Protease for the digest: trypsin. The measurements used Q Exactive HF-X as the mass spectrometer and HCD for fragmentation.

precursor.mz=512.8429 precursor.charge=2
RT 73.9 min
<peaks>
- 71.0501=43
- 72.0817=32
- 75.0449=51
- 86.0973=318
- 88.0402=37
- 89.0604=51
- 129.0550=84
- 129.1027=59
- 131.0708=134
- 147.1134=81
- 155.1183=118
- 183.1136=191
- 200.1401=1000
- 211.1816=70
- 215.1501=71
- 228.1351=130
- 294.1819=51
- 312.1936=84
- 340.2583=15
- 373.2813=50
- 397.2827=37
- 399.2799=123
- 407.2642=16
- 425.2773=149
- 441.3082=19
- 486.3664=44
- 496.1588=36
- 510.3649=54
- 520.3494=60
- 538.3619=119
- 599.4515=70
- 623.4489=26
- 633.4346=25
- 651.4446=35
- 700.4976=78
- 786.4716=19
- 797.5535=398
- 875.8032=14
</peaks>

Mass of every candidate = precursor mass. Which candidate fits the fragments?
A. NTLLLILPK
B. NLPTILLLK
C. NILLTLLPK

Candidate B. How many b and y ions match? 1 for A, 8 for B and 4 for C.

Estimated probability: 0.99
Annotated peaks:
86.0973	immonium L/I
129.1027	y1-H2O
147.1134	y1
200.1401	a2
228.1351	b2
294.1819	LPT-H2O internal
312.1936	LPT internal
340.2583	ILL internal
373.2813	y3
399.2799	y7^2+
425.2773	LPTI internal
441.3082	TILL internal
486.3664	y4
538.3619	PTILL internal
599.4515	y5
651.4446	PTILLL internal
700.4976	y6
797.5535	y7